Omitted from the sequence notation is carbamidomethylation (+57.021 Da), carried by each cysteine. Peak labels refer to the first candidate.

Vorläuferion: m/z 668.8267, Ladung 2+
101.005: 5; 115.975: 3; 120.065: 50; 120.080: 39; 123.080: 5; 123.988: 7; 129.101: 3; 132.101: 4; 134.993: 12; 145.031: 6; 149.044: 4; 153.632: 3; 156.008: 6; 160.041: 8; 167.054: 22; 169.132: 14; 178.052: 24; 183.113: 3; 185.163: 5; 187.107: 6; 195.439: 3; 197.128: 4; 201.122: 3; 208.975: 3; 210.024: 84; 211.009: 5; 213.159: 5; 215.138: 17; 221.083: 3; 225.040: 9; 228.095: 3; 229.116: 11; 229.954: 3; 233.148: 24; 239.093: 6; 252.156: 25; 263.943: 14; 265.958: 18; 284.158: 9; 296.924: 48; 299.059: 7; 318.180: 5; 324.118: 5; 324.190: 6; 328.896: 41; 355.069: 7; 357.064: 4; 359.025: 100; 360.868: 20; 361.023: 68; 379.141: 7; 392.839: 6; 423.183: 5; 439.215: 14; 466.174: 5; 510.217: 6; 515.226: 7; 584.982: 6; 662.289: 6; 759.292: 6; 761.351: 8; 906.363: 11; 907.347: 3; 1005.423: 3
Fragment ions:
y3 +M[Oxidation]EK: 423.18
y4 +S: 510.22
b2 +VS: 187.11
b3 +P: 284.16
y1-H2O: 129.10
imm(F): 120.08
Sequence: VSPFLPDASM[Oxidation]EK (0.90)
Molecular formula: C59H93N13O20S
Error: +0.6 ppm
Intensity explained: 8%
Bond coverage: 4 of 11
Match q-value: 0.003

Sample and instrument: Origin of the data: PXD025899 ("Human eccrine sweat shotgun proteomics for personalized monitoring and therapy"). The biological material was derived from Homo sapiens. Conditions of this sample: material: eccrine sweat; clinical group: healthy. The proteins had been digested by trypsin. What were the spectra measured on? Q Exactive Plus. These are deconvoluted peaks, so an ion of higher charge, the precursor included, can appear at its 1+ m/z.